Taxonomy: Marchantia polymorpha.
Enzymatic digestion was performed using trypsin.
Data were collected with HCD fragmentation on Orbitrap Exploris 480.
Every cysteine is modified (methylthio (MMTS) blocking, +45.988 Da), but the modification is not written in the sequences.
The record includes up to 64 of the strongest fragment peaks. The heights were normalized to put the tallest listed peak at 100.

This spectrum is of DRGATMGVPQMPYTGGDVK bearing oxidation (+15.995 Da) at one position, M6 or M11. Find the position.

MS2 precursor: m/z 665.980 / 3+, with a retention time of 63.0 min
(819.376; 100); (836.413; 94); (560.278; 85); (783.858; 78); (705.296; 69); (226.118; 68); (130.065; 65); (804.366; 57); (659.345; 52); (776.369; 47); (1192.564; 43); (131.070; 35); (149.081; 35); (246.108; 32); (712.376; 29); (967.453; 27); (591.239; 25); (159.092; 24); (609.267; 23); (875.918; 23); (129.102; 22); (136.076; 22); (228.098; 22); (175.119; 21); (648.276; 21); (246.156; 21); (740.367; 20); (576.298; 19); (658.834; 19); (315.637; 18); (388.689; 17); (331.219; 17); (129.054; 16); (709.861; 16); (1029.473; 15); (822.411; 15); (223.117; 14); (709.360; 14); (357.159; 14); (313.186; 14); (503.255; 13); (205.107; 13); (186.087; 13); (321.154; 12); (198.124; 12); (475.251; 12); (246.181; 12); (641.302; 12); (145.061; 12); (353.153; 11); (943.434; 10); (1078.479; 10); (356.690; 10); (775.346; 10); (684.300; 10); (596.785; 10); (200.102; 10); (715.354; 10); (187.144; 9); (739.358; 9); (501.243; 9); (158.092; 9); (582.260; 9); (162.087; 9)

Answer: M6 (DRGATM[Oxidation]GVPQMPYTGGDVK). With the modification on M6 there is a fit to b7 at 705.296, b8 at 804.366 and y11 at 1192.564; with it on M11 there is not.

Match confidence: 99%
Annotated peaks: 129.102 = y1-H2O; 136.076 = imm. Y; 246.181 = y2; 315.637 = b6-H2O^2; 353.153 = b7^2; 357.159 = internal-PQM; 475.251 = y5; 501.243 = b5; 576.298 = y6; 591.239 = internal-PYTGGD; 596.785 = y11^2; 641.302 = b7-CH4SO; 648.276 = b6; 705.296 = b7; 739.358 = y7; 740.367 = b8-CH4SO; 776.369 = a8; 804.366 = b8; 836.413 = y8; 967.453 = y9; 1029.473 = b10; 1078.479 = y10-NH3; 1192.564 = y11